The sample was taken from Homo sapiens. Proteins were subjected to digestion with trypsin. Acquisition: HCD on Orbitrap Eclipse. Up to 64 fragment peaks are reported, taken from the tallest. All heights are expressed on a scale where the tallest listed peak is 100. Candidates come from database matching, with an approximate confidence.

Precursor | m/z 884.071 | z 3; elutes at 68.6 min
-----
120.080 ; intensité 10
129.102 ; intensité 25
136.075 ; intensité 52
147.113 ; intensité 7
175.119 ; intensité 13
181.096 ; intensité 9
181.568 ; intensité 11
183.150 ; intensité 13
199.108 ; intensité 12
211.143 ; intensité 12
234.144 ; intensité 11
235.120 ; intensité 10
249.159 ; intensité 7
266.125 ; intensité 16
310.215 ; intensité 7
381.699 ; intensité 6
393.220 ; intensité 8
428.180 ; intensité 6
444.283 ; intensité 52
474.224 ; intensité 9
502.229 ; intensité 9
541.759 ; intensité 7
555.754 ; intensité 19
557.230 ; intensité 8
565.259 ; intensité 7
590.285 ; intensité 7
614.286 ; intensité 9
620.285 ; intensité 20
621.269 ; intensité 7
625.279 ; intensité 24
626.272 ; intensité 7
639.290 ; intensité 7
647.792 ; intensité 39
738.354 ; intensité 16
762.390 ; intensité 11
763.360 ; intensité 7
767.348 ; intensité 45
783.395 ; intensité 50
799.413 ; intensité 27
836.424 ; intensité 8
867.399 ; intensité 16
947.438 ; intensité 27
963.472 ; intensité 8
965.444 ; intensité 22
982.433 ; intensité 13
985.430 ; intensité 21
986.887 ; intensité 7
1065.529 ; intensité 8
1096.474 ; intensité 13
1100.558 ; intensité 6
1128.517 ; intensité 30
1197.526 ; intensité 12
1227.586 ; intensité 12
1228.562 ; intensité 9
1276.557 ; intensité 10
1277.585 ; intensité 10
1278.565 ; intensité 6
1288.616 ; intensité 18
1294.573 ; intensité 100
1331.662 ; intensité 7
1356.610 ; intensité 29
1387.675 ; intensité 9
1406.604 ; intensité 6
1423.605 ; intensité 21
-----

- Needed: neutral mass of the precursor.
  2649.191 Da, obtained as 3 × (m/z − 1.00728).

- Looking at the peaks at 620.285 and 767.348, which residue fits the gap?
  A difference of 147.063 is observed; it matches phenylalanine (F), residue mass 147.068.

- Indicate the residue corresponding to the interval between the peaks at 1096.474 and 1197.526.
  The gap amounts to 101.052; the matching residue is threonine (T) at residue mass 101.048.

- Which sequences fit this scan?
  HQPQEFPTYVEPTNDEICEAFR - firm, 99%

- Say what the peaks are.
  * 175.119 = y1+
* 393.220 = y3+
* 625.279 = y5+
* 738.354 = y6+
* 867.399 = y7+
* 982.433 = y8+
* 1096.474 = y9+
* 1197.526 = y10+
* 1294.573 = y11+
* 647.792 = y11++
* 1423.605 = y12+
* 266.125 = b2+
* 620.285 = b5+
* 767.348 = b6+
* 965.444 = b8+
* 1128.517 = b9+
* 1227.586 = b10+
* 614.286 = b10++
* 1356.610 = b11+
* 1276.557 = y11-H2O+
* 1406.604 = y12-NH3+
* 947.438 = b8-H2O+
* 474.224 = b8-H2O++
* 555.754 = b9-H2O++
* 181.096 = internal-PT-H2O
* 199.108 = internal-PT
* 428.180 = internal-PTND
* 502.229 = internal-PQEF
* 590.285 = internal-PTYVE
* 120.080 = imm F
* 136.075 = imm Y

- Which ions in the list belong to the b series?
  b2, b5, b6, b8, b9, b10 and b11.

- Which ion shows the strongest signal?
  The identity of the m/z 1294.573 peak is y11+: the last 11 residues (PTNDEICEAFR), charge 1+.